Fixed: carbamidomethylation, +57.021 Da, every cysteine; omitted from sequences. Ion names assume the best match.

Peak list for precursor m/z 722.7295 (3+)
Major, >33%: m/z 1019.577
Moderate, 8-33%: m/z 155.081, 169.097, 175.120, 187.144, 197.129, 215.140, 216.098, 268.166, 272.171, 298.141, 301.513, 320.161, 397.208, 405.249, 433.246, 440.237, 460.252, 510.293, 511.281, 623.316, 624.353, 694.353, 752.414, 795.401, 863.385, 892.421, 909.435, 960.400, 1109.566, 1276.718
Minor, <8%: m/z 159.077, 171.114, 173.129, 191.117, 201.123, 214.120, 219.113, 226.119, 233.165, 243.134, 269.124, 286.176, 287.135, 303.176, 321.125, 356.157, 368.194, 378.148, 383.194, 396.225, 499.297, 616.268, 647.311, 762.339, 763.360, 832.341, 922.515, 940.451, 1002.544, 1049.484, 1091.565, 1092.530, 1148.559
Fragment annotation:
155.081,PG internal
171.114,GI internal
173.129,TV-CO internal
175.120,y1
187.144,a2
191.117,AF-CO internal
197.129,b2-H2O
201.123,TV internal
215.140,b2
216.098,SQ internal
219.113,AF internal
243.134,LE internal
268.166,b3-H2O
269.124,QGT-H2O internal
286.176,b3
287.135,QGT internal
303.176,y3
320.161,TAF internal
368.194,y7-NH3²⁺
396.225,PGIQ internal
405.249,a4
433.246,b4
440.237,y4
510.293,y10²⁺
511.281,y5
624.353,y6
752.414,y7
922.515,y9
1002.544,y10-NH3
1019.577,y10
1276.718,y13
Peptide call: ITAFLESQGTVPGIQLAHAGR (0.99)
Modifications: none | Elemental formula: C96H156N28O29 | Calculated monoisotopic mass: 2165.1593 Da | Mass error: +3.4 ppm | Cleavages seen: 12 of 20 | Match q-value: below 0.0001 | Measured neutral mass: 2165.167 Da
Further peaks fit a co-eluting peptide: TGTPAEVATEVSLNTAYGVER, 3+, precursor 722.36. Ions: b2 159.077, y4 460.252, y5 623.316, y6 694.353, y7 795.401, y10 1109.566

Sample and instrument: Species of origin: Streptomyces peucetius subsp. caesius. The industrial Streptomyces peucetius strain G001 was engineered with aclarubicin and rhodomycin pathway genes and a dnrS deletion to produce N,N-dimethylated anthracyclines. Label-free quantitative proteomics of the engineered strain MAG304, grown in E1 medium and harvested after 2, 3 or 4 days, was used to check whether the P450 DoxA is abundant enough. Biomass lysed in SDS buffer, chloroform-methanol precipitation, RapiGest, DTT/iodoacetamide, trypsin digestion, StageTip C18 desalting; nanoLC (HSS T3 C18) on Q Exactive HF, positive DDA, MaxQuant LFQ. Cleaved with trypsin. Instrument: Q Exactive HF, HCD.